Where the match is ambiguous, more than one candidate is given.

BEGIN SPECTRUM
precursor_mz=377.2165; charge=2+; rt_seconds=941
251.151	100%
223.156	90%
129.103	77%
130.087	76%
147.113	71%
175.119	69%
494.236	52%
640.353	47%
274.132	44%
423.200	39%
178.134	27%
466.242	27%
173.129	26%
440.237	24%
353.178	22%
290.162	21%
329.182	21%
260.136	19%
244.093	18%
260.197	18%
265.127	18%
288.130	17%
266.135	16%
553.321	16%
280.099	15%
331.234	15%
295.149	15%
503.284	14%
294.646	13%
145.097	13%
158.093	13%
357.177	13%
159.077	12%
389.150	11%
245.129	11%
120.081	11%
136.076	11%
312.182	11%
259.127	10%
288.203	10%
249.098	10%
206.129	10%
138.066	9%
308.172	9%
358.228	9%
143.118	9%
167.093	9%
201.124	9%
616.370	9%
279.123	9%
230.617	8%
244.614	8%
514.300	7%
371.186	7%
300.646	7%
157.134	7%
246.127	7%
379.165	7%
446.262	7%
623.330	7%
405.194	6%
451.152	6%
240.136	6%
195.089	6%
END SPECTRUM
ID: IGHGELK
Probability: 0.50
Other possibilities: LGHGELK (0.50)
Mass alone cannot separate the I and L versions.
Precursor neutral mass: 752.418 Da
Matched peaks (best match): 147.113: y1, 260.197: y2, 446.262: y4, 308.172: b3, 494.236: b5, 129.103: y1-H2O, 130.087: y1-NH3, 290.162: b3-H2O, 143.118: a2, 466.242: a5

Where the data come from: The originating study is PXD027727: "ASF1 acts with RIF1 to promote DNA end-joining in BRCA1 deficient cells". The sample under study is from Homo sapiens. The sample: strain: HEK293T; material: cells; genotype: overexpression of SFB-tagged ASF1A; treatment: bait: SFB-ASF1A; extract: tandem affinity purification. Protein cleavage by trypsin. Acquisition: HCD on Q Exactive HF.